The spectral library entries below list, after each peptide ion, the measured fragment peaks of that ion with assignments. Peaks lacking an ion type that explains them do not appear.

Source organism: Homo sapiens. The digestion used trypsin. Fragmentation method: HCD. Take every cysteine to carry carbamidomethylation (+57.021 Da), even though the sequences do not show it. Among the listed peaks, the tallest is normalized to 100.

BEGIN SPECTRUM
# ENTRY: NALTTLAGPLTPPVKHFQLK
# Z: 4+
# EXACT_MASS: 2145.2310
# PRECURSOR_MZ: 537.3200
m/z	Int.	ion
127.0882	9	int GP-CO
129.1041	8	y1-H2O
130.0881	7	y1-NH3
155.0833	12	int GP
158.0940	22	a2
183.1509	17	int PL-CO
186.0890	16	b2
187.1463	9	int LT-CO
211.1461	12	int PL
215.1417	10	int LT
260.1993	7	y2
268.1684	11	y4²⁺
294.1842	7	int PPV
299.1740	22	b3
336.6983	4	y5²⁺
343.2010	4	int TLAG
369.2164	16	int GPLT
400.2234	4	b4
468.9540	26	y12³⁺
483.2611	20	b5-H2O
487.9662	8	y13³⁺
498.8073	15	y8²⁺
535.3283	10	y4
547.3345	100	y9²⁺
588.8559	8	y10-H2O²⁺
597.8594	33	y10²⁺
614.3585	10	b6
645.3994	8	y11-H2O²⁺
645.8933	8	y11-NH3²⁺
654.3950	11	y11²⁺
672.3932	16	y5
693.9227	8	y12-H2O²⁺
702.9279	20	y12²⁺
722.4365	6	y13-H2O²⁺
731.4399	24	y13²⁺
731.9427	33	y13²⁺ 13C
742.4102	4	b8
766.9527	20	y14²⁺
874.0293	7	y16²⁺
996.6061	20	y8
1093.6633	57	y9
END SPECTRUM
Match confidence: secure, 99%

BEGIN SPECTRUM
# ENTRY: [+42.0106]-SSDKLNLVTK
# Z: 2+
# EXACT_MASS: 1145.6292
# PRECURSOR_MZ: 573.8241
m/z	Int.	ion
129.1028	56	y1-H2O
130.0499	6	b1
130.0868	14	y1-NH3
147.1133	36	y1
199.0721	10	b2-H2O
230.1505	19	y2-H2O
244.1295	3	int DK
248.1612	100	y2
341.2205	5	int LNL
347.2295	21	y3
408.2719	30	y7²⁺
442.1908	3	b4-H2O
460.2061	3	b4
460.3135	8	y4
465.7868	11	y8²⁺
500.2961	6	y9-H2O²⁺
500.7712	10	b9²⁺
509.3025	41	y9²⁺
555.2811	9	b5-H2O
564.8180	52	precursor-H2O²⁺
670.3100	3	b6-NH3
687.3317	23	b6
687.4420	50	y6
783.3922	8	b7-NH3
800.4155	24	b7
815.5398	17	y7
871.4879	8	a8
882.4660	11	b8-NH3
899.4844	21	b8
930.5712	11	y8
982.5238	7	b9-H2O
983.5220	7	b9-H2O 13C
1000.5323	9	b9
1017.5942	7	y9
END SPECTRUM
Match confidence: secure, 99%

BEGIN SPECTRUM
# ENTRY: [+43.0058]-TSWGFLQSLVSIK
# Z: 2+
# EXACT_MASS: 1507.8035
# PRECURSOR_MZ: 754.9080
m/z	Int.	ion
120.0808	3	imm(F)
129.1021	4	y1-H2O
130.0861	9	y1-NH3
145.0606	9	b1
147.1126	29	y1
159.0915	100	imm(W)
173.1283	3	int SL-CO
201.1234	2	int SL
214.0819	18	b2-H2O
232.0926	2	b2
242.1497	2	int LQ
244.1078	7	int WG
246.1234	16	int SW-CO
256.1077	4	int SW-H2O
260.1966	8	y2
274.1182	16	int SW
313.1290	2	int SWG-H2O
331.1395	8	int SWG
347.2284	52	y3
390.1766	10	a3
400.1611	11	b3-H2O
418.1715	10	b3
446.2965	18	y4
457.1825	8	b4-H2O
475.1929	38	b4
478.2083	2	int SWGF
559.3808	6	y5
594.2663	2	a5
622.2608	12	b5
630.8531	5	y11-NH3²⁺
639.3658	6	y11²⁺
646.4150	21	y6
735.3470	4	b6
757.4457	6	y7-NH3
774.4709	25	y7
887.5549	32	y8
950.4353	2	b8
1034.6228	18	y9
1074.6248	2	y10-NH3
1091.6443	49	y10
1277.7245	4	y11
1364.7572	3	y12
END SPECTRUM
Match confidence: secure, 99%

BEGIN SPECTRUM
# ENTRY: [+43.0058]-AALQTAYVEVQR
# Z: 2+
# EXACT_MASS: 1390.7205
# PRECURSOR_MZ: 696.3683
m/z	Int.	ion
101.0714	10	imm(Q)
115.0504	21	b1
136.0756	6	imm(Y)
157.1334	5	int AL-CO
158.0919	4	a2
175.1191	15	y1
185.1283	7	int AL
186.0873	100	b2
212.1033	6	int QT-H2O
228.1341	5	int VQ
230.1136	7	int QT
242.1500	22	int LQ
271.1763	27	a3
299.1709	56	b3
303.1767	9	y2
313.1864	9	int ALQ
402.2448	14	y3
427.2264	7	b4
510.2681	21	b5-H2O
528.2776	11	b5
531.2885	31	y4
538.2804	15	y9-H2O²⁺
581.3036	27	b6-H2O
594.8234	6	y10-H2O²⁺
595.3167	6	y10-NH3²⁺
599.3128	4	b6
630.3553	36	y5
793.4208	72	y6
864.4567	54	y7
965.5051	88	y8
1075.5557	17	y9-H2O
1093.5632	53	y9
END SPECTRUM
Match confidence: secure, 99%

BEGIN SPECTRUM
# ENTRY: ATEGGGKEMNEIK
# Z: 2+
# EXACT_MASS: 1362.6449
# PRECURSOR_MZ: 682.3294
m/z	Int.	ion
129.1028	26	y1-H2O
130.0868	20	y1-NH3
145.0977	19	a2
147.1134	58	y1
155.0819	21	b2-H2O
173.0927	26	b2
260.1976	74	y2
284.1248	26	b3-H2O
341.1461	4	b4-H2O
359.1562	4	b4
371.2306	4	y3-H2O
389.2415	7	y3
503.2828	11	y4
531.7670	78	y10²⁺
543.7319	7	b11-H2O²⁺
544.2301	7	b11-H2O²⁺ 13C
552.7371	22	b11²⁺
587.2812	24	y11-H2O²⁺
596.2896	100	y11²⁺
601.2914	9	b7
634.3242	15	y5
646.8132	46	y12²⁺
673.3265	93	precursor-H2O²⁺
730.3317	11	b8
763.3683	29	y6
861.3787	7	b9
891.4659	10	y7
948.4863	19	y8
975.4242	8	b10
1005.5060	27	y9
1062.5265	50	y10
1086.4517	7	b11-H2O
1087.4410	9	b11-NH3
1104.4666	79	b11
1173.5557	8	y11-H2O
1191.5692	30	y11
1200.5291	7	b12-NH3
1217.5527	35	b12
END SPECTRUM
Match confidence: secure, 99%